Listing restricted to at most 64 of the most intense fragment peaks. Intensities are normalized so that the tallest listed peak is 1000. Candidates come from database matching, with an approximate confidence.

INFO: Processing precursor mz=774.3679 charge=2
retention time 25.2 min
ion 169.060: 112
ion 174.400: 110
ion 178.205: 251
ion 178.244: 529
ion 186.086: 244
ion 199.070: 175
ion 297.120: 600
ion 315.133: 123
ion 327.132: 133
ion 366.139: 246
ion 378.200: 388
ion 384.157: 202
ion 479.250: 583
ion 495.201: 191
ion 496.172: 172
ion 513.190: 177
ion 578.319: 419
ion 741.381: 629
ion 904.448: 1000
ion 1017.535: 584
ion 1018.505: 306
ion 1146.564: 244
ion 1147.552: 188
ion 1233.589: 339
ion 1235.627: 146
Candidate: EGQSEIYYVTGSSK (0.99)
Chemical formula: C67H102N16O26 | Calculated monoisotopic mass: 1546.7151 Da | Error: +4.0 ppm | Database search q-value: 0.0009 | From protein: Uncharacterized protein (I4F81_006312, A0ACC3C1M2) | Protein positions: 528-541 | Neutral mass: 1546.721 Da
Fragment assignments:
ion 169.060: 112 <b2-H2O>
ion 174.400: 110 <?>
ion 178.205: 251 <?>
ion 178.244: 529 <?>
ion 186.086: 244 <?>
ion 199.070: 175 <?>
ion 297.120: 600 <b3-H2O>
ion 315.133: 123 <b3>
ion 327.132: 133 <?>
ion 366.139: 246 <?>
ion 378.200: 388 <y4>
ion 384.157: 202 <b4-H2O>
ion 479.250: 583 <y5>
ion 495.201: 191 <?>
ion 496.172: 172 <?>
ion 513.190: 177 <b5-H2O>
ion 578.319: 419 <y6>
ion 741.381: 629 <y7>
ion 904.448: 1000 <y8>
ion 1017.535: 584 <y9>
ion 1018.505: 306 <?>
ion 1146.564: 244 <y10>
ion 1147.552: 188 <?>
ion 1233.589: 339 <y11>
ion 1235.627: 146 <?>

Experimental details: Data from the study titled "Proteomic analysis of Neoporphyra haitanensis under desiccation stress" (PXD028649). Species sampled: Pyropia haitanensis. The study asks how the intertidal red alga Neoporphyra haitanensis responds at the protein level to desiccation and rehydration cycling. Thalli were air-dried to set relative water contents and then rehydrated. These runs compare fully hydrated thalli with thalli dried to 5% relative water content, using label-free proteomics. Experimental condition: material: thalli; treatment: hydrated (control). Proteins were digested with trypsin. MS/MS on Orbitrap Fusion Lumos, fragmentation by HCD.